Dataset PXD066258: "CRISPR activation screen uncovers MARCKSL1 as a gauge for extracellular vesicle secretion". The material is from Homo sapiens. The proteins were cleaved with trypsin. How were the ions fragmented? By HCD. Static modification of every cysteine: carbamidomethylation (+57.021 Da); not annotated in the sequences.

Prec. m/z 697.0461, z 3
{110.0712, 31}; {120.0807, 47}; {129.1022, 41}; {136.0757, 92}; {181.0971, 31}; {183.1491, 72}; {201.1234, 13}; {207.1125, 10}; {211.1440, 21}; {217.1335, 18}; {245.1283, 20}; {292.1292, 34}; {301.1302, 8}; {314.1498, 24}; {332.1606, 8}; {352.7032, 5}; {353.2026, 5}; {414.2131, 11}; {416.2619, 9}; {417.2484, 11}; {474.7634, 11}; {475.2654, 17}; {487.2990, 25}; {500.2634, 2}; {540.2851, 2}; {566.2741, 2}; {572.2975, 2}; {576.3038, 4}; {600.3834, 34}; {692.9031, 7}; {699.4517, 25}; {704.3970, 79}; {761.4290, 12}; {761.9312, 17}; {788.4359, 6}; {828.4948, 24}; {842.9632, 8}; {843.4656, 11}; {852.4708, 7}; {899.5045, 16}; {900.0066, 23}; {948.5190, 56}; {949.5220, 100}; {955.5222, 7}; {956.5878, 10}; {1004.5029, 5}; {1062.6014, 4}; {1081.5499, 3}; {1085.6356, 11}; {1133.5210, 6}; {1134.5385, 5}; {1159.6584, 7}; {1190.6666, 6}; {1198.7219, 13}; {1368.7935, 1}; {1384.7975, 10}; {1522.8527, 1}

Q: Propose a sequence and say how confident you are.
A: {"YQLYHWLEKEVIALQR": "99%"}

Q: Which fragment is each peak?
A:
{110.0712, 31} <immonium H>; {120.0807, 47} <unknown>; {129.1022, 41} <unknown>; {136.0757, 92} <immonium Y>; {181.0971, 31} <unknown>; {183.1491, 72} <unknown>; {201.1234, 13} <unknown>; {207.1125, 10} <unknown>; {211.1440, 21} <unknown>; {217.1335, 18} <unknown>; {245.1283, 20} <unknown>; {292.1292, 34} <b2>; {301.1302, 8} <unknown>; {314.1498, 24} <unknown>; {332.1606, 8} <unknown>; {352.7032, 5} <unknown>; {353.2026, 5} <unknown>; {414.2131, 11} <int. LYH>; {416.2619, 9} <y3>; {417.2484, 11} <unknown>; {474.7634, 11} <unknown>; {475.2654, 17} <unknown>; {487.2990, 25} <y4>; {500.2634, 2} <unknown>; {540.2851, 2} <unknown>; {566.2741, 2} <int. HWLE>; {572.2975, 2} <unknown>; {576.3038, 4} <unknown>; {600.3834, 34} <y5>; {692.9031, 7} <y11^2+>; {699.4517, 25} <y6>; {704.3970, 79} <unknown>; {761.4290, 12} <y12^2+>; {761.9312, 17} <y12^2+ M+1>; {788.4359, 6} <unknown>; {828.4948, 24} <y7>; {842.9632, 8} <y13^2+>; {843.4656, 11} <y13^2+ M+1>; {852.4708, 7} <unknown>; {899.5045, 16} <y14^2+>; {900.0066, 23} <y14^2+ M+1>; {948.5190, 56} <unknown>; {949.5220, 100} <unknown>; {955.5222, 7} <unknown>; {956.5878, 10} <y8>; {1004.5029, 5} <b7>; {1062.6014, 4} <unknown>; {1081.5499, 3} <unknown>; {1085.6356, 11} <y9>; {1133.5210, 6} <unknown>; {1134.5385, 5} <unknown>; {1159.6584, 7} <unknown>; {1190.6666, 6} <unknown>; {1198.7219, 13} <y10>; {1368.7935, 1} <unknown>; {1384.7975, 10} <y11>; {1522.8527, 1} <unknown>

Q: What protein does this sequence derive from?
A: DmX-like protein 1 (DMXL1, Q9Y485), residues 2057 to 2072.

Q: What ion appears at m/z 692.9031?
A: You are looking at y11^2+ at m/z 692.9031, which corresponds to the last 11 residues (WLEKEVIALQR), charge 2+.

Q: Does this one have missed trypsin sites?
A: 1, after K9.

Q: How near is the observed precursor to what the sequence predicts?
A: Theoretical m/z 697.0458; mass error +0.4 ppm.